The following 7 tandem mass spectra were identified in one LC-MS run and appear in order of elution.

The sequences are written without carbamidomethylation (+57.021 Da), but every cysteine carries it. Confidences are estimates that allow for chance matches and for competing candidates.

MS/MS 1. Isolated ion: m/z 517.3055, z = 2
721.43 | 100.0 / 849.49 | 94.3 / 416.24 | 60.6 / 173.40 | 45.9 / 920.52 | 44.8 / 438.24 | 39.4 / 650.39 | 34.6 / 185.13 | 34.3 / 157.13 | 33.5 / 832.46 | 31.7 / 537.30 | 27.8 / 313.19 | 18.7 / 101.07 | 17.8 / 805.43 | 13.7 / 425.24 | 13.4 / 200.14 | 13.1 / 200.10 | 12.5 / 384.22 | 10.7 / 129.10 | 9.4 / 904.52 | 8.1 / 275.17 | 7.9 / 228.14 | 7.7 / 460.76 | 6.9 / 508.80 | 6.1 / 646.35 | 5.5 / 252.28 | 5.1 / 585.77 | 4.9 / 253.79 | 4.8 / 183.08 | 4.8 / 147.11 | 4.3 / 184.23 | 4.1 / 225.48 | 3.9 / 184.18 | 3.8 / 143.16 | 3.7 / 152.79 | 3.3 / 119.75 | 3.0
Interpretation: LAQALVYGAK
Chance of being right: 99%
Modified residues: none
Chemical formula: C48H80N12O13
Observed mass: 1032.596 Da
Stretches of unproven order: G8-A9
Fragment assignments:
721.43 | 100.0 y7 / 849.49 | 94.3 y8 / 416.24 | 60.6 ? / 173.40 | 45.9 ? / 920.52 | 44.8 y9 / 438.24 | 39.4 y4 / 650.39 | 34.6 y6 / 185.13 | 34.3 b2 / 157.13 | 33.5 a2 / 832.46 | 31.7 y8-NH3 / 537.30 | 27.8 y5 / 313.19 | 18.7 b3 / 101.07 | 17.8 immonium Q / 805.43 | 13.7 ? / 425.24 | 13.4 y8²⁺ / 200.14 | 13.1 y2-H2O / 200.10 | 12.5 int(AQ) / 384.22 | 10.7 b4 / 129.10 | 9.4 y1-H2O / 904.52 | 8.1 ? / 275.17 | 7.9 y3 / 228.14 | 7.7 ? / 460.76 | 6.9 y9²⁺ / 508.80 | 6.1 precursor-NH3²⁺ / 646.35 | 5.5 ? / 252.28 | 5.1 ? / 585.77 | 4.9 ? / 253.79 | 4.8 ? / 183.08 | 4.8 ? / 147.11 | 4.3 y1 / 184.23 | 4.1 ? / 225.48 | 3.9 ? / 184.18 | 3.8 ? / 143.16 | 3.7 ? / 152.79 | 3.3 ? / 119.75 | 3.0 ?

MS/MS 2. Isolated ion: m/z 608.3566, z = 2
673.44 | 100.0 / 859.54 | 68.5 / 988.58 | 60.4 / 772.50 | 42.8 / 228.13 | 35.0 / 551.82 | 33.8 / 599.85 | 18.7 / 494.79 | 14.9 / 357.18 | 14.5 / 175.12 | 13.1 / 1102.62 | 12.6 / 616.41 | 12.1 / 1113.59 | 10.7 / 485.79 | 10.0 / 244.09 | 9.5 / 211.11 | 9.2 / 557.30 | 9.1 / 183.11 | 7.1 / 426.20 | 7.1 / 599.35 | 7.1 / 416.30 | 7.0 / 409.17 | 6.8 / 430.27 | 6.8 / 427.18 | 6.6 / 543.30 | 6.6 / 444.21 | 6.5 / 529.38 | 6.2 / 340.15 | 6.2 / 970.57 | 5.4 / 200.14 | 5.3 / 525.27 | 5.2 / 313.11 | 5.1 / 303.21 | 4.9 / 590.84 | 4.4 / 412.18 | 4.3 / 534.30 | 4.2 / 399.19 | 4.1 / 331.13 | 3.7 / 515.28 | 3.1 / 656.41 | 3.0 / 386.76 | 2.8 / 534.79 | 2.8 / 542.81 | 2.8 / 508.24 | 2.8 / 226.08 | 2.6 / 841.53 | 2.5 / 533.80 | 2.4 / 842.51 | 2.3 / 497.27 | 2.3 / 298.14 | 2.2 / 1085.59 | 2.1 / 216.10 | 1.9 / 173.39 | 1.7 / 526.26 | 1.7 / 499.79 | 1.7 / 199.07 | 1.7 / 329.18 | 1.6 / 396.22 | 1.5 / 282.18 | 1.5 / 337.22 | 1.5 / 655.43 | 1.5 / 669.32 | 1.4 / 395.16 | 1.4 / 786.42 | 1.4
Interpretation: LNESVGSILKR
Chance of being right: 99%
Modified residues: none
Chemical formula: C52H94N16O17
Observed mass: 1214.699 Da
Stretches of unproven order: none
Fragment assignments:
673.44 | 100.0 y6 / 859.54 | 68.5 y8 / 988.58 | 60.4 y9 / 772.50 | 42.8 y7 / 228.13 | 35.0 b2 / 551.82 | 33.8 y10²⁺ / 599.85 | 18.7 precursor-NH3²⁺ / 494.79 | 14.9 y9²⁺ / 357.18 | 14.5 b3 / 175.12 | 13.1 y1 / 1102.62 | 12.6 y10 / 616.41 | 12.1 y5 / 1113.59 | 10.7 ? / 485.79 | 10.0 y9-H2O²⁺ / 244.09 | 9.5 int(NE) / 211.11 | 9.2 b2-NH3 / 557.30 | 9.1 ? / 183.11 | 7.1 ? / 426.20 | 7.1 b4-H2O / 599.35 | 7.1 precursor-H2O²⁺ / 416.30 | 7.0 y3 / 409.17 | 6.8 ? / 430.27 | 6.8 y8²⁺ / 427.18 | 6.6 b4-NH3 / 543.30 | 6.6 y10-NH3²⁺ / 444.21 | 6.5 b4 / 529.38 | 6.2 y4 / 340.15 | 6.2 b3-NH3 / 970.57 | 5.4 y9-H2O / 200.14 | 5.3 a2 / 525.27 | 5.2 b5-H2O / 313.11 | 5.1 int(NES-H2O) / 303.21 | 4.9 y2 / 590.84 | 4.4 ? / 412.18 | 4.3 ? / 534.30 | 4.2 ? / 399.19 | 4.1 ? / 331.13 | 3.7 int(NES) / 515.28 | 3.1 ? / 656.41 | 3.0 y6-NH3 / 386.76 | 2.8 y7²⁺ / 534.79 | 2.8 ? / 542.81 | 2.8 y10-H2O²⁺ / 508.24 | 2.8 ? / 226.08 | 2.6 int(NE-H2O) / 841.53 | 2.5 y8-H2O / 533.80 | 2.4 ? / 842.51 | 2.3 y8-NH3 / 497.27 | 2.3 ? / 298.14 | 2.2 ? / 1085.59 | 2.1 y10-NH3 / 216.10 | 1.9 int(NE-CO) / 173.39 | 1.7 ? / 526.26 | 1.7 ? / 499.79 | 1.7 ? / 199.07 | 1.7 ? / 329.18 | 1.6 a3 / 396.22 | 1.5 ? / 282.18 | 1.5 ? / 337.22 | 1.5 y6²⁺ / 655.43 | 1.5 y6-H2O / 669.32 | 1.4 b7-H2O / 395.16 | 1.4 ? / 786.42 | 1.4 ?

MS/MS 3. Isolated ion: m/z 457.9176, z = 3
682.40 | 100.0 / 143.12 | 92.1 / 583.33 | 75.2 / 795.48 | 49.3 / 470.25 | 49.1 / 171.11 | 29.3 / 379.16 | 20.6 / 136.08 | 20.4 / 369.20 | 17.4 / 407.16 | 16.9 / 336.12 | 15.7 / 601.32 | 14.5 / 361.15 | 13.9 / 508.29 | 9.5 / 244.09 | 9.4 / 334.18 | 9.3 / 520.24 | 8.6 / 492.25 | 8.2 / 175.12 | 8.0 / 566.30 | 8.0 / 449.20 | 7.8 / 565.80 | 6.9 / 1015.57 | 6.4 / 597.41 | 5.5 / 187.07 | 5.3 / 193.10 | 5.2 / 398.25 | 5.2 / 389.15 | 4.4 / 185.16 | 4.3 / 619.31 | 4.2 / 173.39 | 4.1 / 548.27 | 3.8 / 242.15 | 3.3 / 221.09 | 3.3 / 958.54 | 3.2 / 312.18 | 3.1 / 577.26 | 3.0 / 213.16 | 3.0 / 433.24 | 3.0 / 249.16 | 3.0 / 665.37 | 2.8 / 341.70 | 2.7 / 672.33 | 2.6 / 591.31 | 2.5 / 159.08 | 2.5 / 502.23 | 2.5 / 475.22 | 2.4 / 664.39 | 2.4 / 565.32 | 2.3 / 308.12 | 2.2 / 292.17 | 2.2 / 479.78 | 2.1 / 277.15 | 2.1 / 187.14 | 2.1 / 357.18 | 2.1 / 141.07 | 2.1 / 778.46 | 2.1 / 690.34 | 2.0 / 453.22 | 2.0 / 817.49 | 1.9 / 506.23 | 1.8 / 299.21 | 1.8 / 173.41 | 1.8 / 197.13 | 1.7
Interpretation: GLADGYIVITGHR
Chance of being right: 99%
Modified residues: none
Chemical formula: C61H98N18O18
Observed mass: 1370.731 Da
Stretches of unproven order: G1-L2
Fragment assignments:
682.40 | 100.0 y6 / 143.12 | 92.1 a2 / 583.33 | 75.2 y5 / 795.48 | 49.3 y7 / 470.25 | 49.1 y4 / 171.11 | 29.3 b2 / 379.16 | 20.6 ? / 136.08 | 20.4 immonium Y / 369.20 | 17.4 y3 / 407.16 | 16.9 int(ADGY) / 336.12 | 15.7 int(DGY) / 601.32 | 14.5 y11²⁺ / 361.15 | 13.9 ? / 508.29 | 9.5 y9²⁺ / 244.09 | 9.4 int(ADG) / 334.18 | 9.3 int(GYI) / 520.24 | 8.6 ? / 492.25 | 8.2 ? / 175.12 | 8.0 y1 / 566.30 | 8.0 y5-NH3 / 449.20 | 7.8 int(DGYI) / 565.80 | 6.9 y10²⁺ / 1015.57 | 6.4 y9 / 597.41 | 5.5 ? / 187.07 | 5.3 int(AD) / 193.10 | 5.2 int(GY-CO) / 398.25 | 5.2 y7²⁺ / 389.15 | 4.4 ? / 185.16 | 4.3 int(IV-CO) / 619.31 | 4.2 ? / 173.39 | 4.1 ? / 548.27 | 3.8 ? / 242.15 | 3.3 b3 / 221.09 | 3.3 int(GY) / 958.54 | 3.2 y8 / 312.18 | 3.1 y2 / 577.26 | 3.0 b6 / 213.16 | 3.0 int(IV) / 433.24 | 3.0 int(GYIV) / 249.16 | 3.0 int(YI-CO) / 665.37 | 2.8 y6-NH3 / 341.70 | 2.7 y6²⁺ / 672.33 | 2.6 b7-H2O / 591.31 | 2.5 ? / 159.08 | 2.5 int(TG) / 502.23 | 2.5 ? / 475.22 | 2.4 ? / 664.39 | 2.4 y6-H2O / 565.32 | 2.3 y5-H2O / 308.12 | 2.2 ? / 292.17 | 2.2 y5²⁺ / 479.78 | 2.1 y8²⁺ / 277.15 | 2.1 int(YI) / 187.14 | 2.1 ? / 357.18 | 2.1 b4 / 141.07 | 2.1 int(TG-H2O) / 778.46 | 2.1 y7-NH3 / 690.34 | 2.0 b7 / 453.22 | 2.0 y4-NH3 / 817.49 | 1.9 ? / 506.23 | 1.8 ? / 299.21 | 1.8 ? / 173.41 | 1.8 ? / 197.13 | 1.7 ?

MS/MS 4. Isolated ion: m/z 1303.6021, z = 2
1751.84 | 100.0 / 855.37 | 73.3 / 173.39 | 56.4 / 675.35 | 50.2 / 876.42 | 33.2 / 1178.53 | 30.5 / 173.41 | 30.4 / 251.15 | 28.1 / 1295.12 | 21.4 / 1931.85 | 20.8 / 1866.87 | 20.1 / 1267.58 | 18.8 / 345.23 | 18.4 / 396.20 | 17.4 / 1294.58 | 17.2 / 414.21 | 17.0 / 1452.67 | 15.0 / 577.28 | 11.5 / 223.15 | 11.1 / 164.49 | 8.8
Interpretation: HLYYYDPTTGKWQYDGTGDLGR
Chance of being right: 90%
Modified residues: none
Chemical formula: C119H164N30O37
Observed mass: 2605.190 Da
Stretches of unproven order: H1-L2, P7-T9, G10-K11, W12-D15, G16-D19, L20-R22
Fragment assignments:
1751.84 | 100.0 y16 / 855.37 | 73.3 b6 / 173.39 | 56.4 ? / 675.35 | 50.2 y7 / 876.42 | 33.2 y16²⁺ / 1178.53 | 30.5 y20²⁺ / 173.41 | 30.4 ? / 251.15 | 28.1 b2 / 1295.12 | 21.4 ? / 1931.85 | 20.8 b15 / 1866.87 | 20.1 y17 / 1267.58 | 18.8 y11 / 345.23 | 18.4 y3 / 396.20 | 17.4 b3-H2O / 1294.58 | 17.2 precursor-H2O²⁺ / 414.21 | 17.0 b3 / 1452.67 | 15.0 y13 / 577.28 | 11.5 b4 / 223.15 | 11.1 a2 / 164.49 | 8.8 ?

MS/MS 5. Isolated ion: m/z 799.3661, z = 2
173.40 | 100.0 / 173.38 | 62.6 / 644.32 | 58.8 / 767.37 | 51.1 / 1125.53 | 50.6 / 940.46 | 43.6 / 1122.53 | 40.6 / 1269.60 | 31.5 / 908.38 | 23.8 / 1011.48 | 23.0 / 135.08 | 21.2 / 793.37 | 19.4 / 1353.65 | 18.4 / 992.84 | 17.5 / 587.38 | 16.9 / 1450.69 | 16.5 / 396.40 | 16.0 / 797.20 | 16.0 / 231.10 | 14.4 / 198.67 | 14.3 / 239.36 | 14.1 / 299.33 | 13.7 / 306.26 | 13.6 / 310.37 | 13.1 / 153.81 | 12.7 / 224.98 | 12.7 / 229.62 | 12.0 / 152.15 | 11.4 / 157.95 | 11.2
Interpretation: M(+15.99)PDLNAFDLESAMK
Chance of being right: 90%
Modified residues: oxidation on M1
Chemical formula: C68H108N16O24S2
Observed mass: 1596.718 Da
Stretches of unproven order: D3-L4, D8-K14
Fragment assignments:
173.40 | 100.0 ? / 173.38 | 62.6 ? / 644.32 | 58.8 ? / 767.37 | 51.1 precursor-CH4SO²⁺ / 1125.53 | 50.6 y10 / 940.46 | 43.6 y8 / 1122.53 | 40.6 ? / 1269.60 | 31.5 ? / 908.38 | 23.8 ? / 1011.48 | 23.0 y9 / 135.08 | 21.2 ? / 793.37 | 19.4 y7 / 1353.65 | 18.4 y12 / 992.84 | 17.5 ? / 587.38 | 16.9 ? / 1450.69 | 16.5 y13 / 396.40 | 16.0 ? / 797.20 | 16.0 ? / 231.10 | 14.4 ? / 198.67 | 14.3 ? / 239.36 | 14.1 ? / 299.33 | 13.7 ? / 306.26 | 13.6 ? / 310.37 | 13.1 ? / 153.81 | 12.7 ? / 224.98 | 12.7 ? / 229.62 | 12.0 ? / 152.15 | 11.4 ? / 157.95 | 11.2 ?

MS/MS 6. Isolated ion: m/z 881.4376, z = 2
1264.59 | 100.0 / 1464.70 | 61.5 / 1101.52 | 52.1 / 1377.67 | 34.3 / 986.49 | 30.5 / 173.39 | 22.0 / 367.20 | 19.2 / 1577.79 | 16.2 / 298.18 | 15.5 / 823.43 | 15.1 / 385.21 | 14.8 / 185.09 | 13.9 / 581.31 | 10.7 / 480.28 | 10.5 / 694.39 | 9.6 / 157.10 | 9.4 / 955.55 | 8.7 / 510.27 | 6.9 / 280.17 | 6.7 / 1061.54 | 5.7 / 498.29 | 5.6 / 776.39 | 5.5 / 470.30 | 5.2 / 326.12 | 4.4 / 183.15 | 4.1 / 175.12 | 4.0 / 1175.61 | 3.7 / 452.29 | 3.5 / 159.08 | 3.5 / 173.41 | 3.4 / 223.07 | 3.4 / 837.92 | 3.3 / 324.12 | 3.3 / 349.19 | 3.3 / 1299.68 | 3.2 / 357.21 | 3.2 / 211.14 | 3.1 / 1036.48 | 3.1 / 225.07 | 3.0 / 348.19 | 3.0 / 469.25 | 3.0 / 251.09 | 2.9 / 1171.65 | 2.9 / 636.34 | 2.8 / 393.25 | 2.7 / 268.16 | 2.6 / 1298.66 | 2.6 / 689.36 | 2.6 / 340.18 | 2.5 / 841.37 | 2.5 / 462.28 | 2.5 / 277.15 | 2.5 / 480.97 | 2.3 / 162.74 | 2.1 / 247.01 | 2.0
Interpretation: SPLSLYDYELATYAR
Chance of being right: 99%
Modified residues: none
Chemical formula: C81H120N18O26
Observed mass: 1760.861 Da
Stretches of unproven order: T12-A14
Fragment assignments:
1264.59 | 100.0 y10 / 1464.70 | 61.5 y12 / 1101.52 | 52.1 y9 / 1377.67 | 34.3 y11 / 986.49 | 30.5 y8 / 173.39 | 22.0 ? / 367.20 | 19.2 b4-H2O / 1577.79 | 16.2 y13 / 298.18 | 15.5 b3 / 823.43 | 15.1 y7 / 385.21 | 14.8 b4 / 185.09 | 13.9 b2 / 581.31 | 10.7 y5 / 480.28 | 10.5 b5-H2O / 694.39 | 9.6 y6 / 157.10 | 9.4 a2 / 955.55 | 8.7 ? / 510.27 | 6.9 y4 / 280.17 | 6.7 b3-H2O / 1061.54 | 5.7 ? / 498.29 | 5.6 b5 / 776.39 | 5.5 b7 / 470.30 | 5.2 a5 / 326.12 | 4.4 ? / 183.15 | 4.1 int(PL-CO) / 175.12 | 4.0 y1 / 1175.61 | 3.7 ? / 452.29 | 3.5 ? / 159.08 | 3.5 ? / 173.41 | 3.4 ? / 223.07 | 3.4 ? / 837.92 | 3.3 y14²⁺ / 324.12 | 3.3 ? / 349.19 | 3.3 ? / 1299.68 | 3.2 ? / 357.21 | 3.2 a4 / 211.14 | 3.1 int(PL) / 1036.48 | 3.1 ? / 225.07 | 3.0 ? / 348.19 | 3.0 ? / 469.25 | 3.0 ? / 251.09 | 2.9 ? / 1171.65 | 2.9 ? / 636.34 | 2.8 ? / 393.25 | 2.7 ? / 268.16 | 2.6 ? / 1298.66 | 2.6 ? / 689.36 | 2.6 ? / 340.18 | 2.5 ? / 841.37 | 2.5 ? / 462.28 | 2.5 ? / 277.15 | 2.5 int(LY) / 480.97 | 2.3 ? / 162.74 | 2.1 ? / 247.01 | 2.0 ?

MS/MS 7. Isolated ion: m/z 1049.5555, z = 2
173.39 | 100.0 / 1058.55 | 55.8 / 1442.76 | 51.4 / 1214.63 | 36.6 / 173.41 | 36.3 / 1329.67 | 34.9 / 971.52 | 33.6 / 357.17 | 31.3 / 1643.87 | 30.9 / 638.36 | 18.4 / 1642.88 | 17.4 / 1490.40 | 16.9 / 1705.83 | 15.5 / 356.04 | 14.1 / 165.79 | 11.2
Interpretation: QDLVTVLDGVSPDELASAIR
Chance of being right: 90%
Modified residues: none
Chemical formula: C90H152N24O33
Observed mass: 2097.096 Da
Stretches of unproven order: Q1-L3, T5-V6, G9-V10, P12-R20
Fragment assignments:
173.39 | 100.0 ? / 1058.55 | 55.8 y10 / 1442.76 | 51.4 y14 / 1214.63 | 36.6 y12 / 173.41 | 36.3 ? / 1329.67 | 34.9 y13 / 971.52 | 33.6 y9 / 357.17 | 31.3 b3 / 1643.87 | 30.9 y16 13C / 638.36 | 18.4 b6-H2O / 1642.88 | 17.4 y16 / 1490.40 | 16.9 ? / 1705.83 | 15.5 ? / 356.04 | 14.1 ? / 165.79 | 11.2 ?

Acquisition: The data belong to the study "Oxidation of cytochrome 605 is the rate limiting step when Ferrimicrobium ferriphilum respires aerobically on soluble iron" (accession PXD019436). The sample analysed here came from Ferrimicrobium acidiphilum DSM 19497. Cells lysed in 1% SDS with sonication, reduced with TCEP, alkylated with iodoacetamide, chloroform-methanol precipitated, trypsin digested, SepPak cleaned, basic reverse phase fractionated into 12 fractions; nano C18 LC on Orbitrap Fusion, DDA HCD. Experimental condition: run type: fraction series; strain: DSM 19497; material: cells; fraction: basic reverse phase fraction 11. Digestion of the proteins employed trypsin. How were the spectra acquired? On Orbitrap Fusion, using HCD.